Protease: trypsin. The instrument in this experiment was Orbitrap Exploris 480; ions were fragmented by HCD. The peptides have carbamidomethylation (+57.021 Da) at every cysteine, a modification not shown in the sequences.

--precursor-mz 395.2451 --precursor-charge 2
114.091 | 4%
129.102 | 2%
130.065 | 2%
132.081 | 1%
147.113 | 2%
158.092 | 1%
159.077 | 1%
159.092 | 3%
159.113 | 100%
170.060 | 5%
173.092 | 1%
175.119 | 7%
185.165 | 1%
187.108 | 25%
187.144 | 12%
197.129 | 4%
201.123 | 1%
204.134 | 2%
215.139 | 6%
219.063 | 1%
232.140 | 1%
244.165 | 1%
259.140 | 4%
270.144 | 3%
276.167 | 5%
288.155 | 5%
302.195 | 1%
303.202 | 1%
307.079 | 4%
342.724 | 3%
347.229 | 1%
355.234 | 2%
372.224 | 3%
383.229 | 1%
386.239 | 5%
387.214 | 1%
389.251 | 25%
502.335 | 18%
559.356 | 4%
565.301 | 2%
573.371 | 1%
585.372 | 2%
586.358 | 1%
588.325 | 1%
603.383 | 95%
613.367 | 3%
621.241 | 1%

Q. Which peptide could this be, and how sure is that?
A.
  SVTLLTR (prob. 0.95)

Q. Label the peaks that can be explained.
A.
mz,ion
175.119,y1
276.167,y2
389.251,y3
502.335,y4
603.383,y5
302.195,y5²⁺
187.108,b2
288.155,b3
158.092,y1-NH3
259.140,y2-NH3
372.224,y3-NH3
585.372,y5-H2O
586.358,y5-NH3
342.724,y6-H2O²⁺
270.144,b3-H2O
383.229,b4-H2O
159.113,a2
386.239,precursor-H2O²⁺
187.144,internal-TL-CO
197.129,internal-TL-H2O
201.123,internal-VT
215.139,internal-TL

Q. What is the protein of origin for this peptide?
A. Small ribosomal subunit protein uS2 (rpsB, A0A2A2UDX2, Streptomyces albidoflavus), residues 210 to 216; number of other genes with the same peptide: 1.

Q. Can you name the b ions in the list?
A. b2 and b3.

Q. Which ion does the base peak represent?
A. m/z: 159.113 | Ion: a2 | Description: the first 2 residues (SV), charge 1+, minus CO